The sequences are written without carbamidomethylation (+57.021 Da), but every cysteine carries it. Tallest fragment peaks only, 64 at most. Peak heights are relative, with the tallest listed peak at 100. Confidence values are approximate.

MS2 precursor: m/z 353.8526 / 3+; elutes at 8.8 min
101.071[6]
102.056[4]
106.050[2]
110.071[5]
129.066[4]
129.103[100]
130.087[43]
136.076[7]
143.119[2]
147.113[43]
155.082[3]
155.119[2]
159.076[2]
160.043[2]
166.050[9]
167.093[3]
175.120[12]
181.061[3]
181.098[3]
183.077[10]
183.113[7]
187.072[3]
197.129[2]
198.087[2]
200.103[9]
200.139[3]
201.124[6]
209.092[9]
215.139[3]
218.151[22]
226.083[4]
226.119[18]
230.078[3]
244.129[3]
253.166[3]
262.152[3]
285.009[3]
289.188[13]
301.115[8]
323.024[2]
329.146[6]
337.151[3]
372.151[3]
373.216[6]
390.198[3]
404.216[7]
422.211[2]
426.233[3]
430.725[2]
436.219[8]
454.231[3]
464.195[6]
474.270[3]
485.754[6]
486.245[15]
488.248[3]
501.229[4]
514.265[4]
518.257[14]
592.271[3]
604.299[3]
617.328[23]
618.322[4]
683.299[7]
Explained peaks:
m/z 147.11: y1 +K
m/z 218.15: y2 +A
m/z 289.19: y3 +A
m/z 404.22: y4 +D
m/z 518.26: y5 +N
m/z 617.33: y6 +V
m/z 373.22: y7++ +K
m/z 430.73: y8++ +D
m/z 200.10: b2 +AQ
m/z 129.10: y1-H2O
m/z 130.09: y1-NH3
m/z 200.14: y2-H2O
m/z 201.12: y2-NH3
m/z 501.23: y5-NH3
m/z 422.21: y8-NH3++
m/z 485.75: y9-H2O++
m/z 486.25: y9-NH3++
m/z 183.08: b2-NH3
m/z 159.08: internal DA-CO
m/z 187.07: internal DA
m/z 230.08: internal ND
m/z 244.13: internal DK
m/z 301.12: internal NDA
m/z 329.15: internal VND
m/z 372.15: internal NDAA
m/z 101.07: Q immonium
Proposed sequence: AQDKVNDAAK
Chance of being right: 99%
Other possibilities: nothing close
Elemental formula: C43H74N14O17 | Calculated monoisotopic mass: 1058.5356 Da | Precursor error: +0.3 ppm | Matched intensity: 68% | Neutral mass: 1058.536 Da

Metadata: Proteins were cut into peptides with trypsin. Fragmentation by HCD; spectra measured on Q Exactive HF.